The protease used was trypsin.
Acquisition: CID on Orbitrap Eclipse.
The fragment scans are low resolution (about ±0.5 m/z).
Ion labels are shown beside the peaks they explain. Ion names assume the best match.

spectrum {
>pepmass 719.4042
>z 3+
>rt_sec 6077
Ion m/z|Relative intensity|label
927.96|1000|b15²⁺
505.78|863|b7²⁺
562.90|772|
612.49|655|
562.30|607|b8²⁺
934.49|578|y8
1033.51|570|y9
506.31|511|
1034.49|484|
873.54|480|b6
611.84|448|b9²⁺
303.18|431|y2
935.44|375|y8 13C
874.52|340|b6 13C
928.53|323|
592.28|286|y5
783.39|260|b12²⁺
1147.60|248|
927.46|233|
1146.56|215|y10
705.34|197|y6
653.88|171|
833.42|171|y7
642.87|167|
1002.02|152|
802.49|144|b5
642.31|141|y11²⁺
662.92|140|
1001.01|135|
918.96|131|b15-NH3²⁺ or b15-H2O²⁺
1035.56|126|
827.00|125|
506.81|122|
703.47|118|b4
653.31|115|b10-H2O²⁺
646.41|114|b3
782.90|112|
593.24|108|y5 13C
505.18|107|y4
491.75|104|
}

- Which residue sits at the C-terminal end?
  R, that is, arginine.

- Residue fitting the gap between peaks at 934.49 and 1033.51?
  Gap 99.02: valine (V), residue mass 99.07.

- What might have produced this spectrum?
  [+304.2071]-VLEGVAHLVTQLSSDQR [0.99]

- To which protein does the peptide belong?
  Uncharacterized protein (KY5_6238c, A0A291QIB4), residues 38 to 54.

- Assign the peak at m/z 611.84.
  m/z: 611.84 | Ion: b9²⁺ | Description: the first 9 residues (VLEGVAHLV), charge 2+

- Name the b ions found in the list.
  b3, b4, b5, b6, b7, b8, b9, b12 and b15.